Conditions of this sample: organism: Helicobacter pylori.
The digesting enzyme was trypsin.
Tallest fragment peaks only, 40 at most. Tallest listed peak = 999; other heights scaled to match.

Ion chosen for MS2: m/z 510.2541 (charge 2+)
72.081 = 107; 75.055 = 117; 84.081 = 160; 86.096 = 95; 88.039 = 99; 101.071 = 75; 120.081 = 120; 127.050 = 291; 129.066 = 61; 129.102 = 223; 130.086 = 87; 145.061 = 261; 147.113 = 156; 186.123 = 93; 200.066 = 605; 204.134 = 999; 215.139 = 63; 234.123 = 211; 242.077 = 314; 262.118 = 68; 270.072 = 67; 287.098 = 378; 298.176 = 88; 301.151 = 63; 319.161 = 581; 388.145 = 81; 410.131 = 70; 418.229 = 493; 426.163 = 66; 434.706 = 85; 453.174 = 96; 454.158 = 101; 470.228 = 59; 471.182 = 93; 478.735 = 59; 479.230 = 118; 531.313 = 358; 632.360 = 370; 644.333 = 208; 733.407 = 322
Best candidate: [Carbamidomethyl]-DNTTIVDGK (confidence 65%); or D[Carbamidomethyl]NTTIVDGK (confidence 10%)
Observed mass: 1018.494 Da
Labelled peaks (first sequence):
imm V 72.081
imm K-NH3 84.081
imm L/I 86.096
imm D 88.039
y1-H2O 129.102
y1-NH3 130.086
a1 145.061
y1 147.113
y2-H2O 186.123
y2 204.134
int TI 215.139
b2-NH3 270.072
b2 287.098
y3-H2O 301.151
y3 319.161
b3 388.145
y4 418.229
b4-H2O 471.182
y5 531.313
y6 632.360
y7 733.407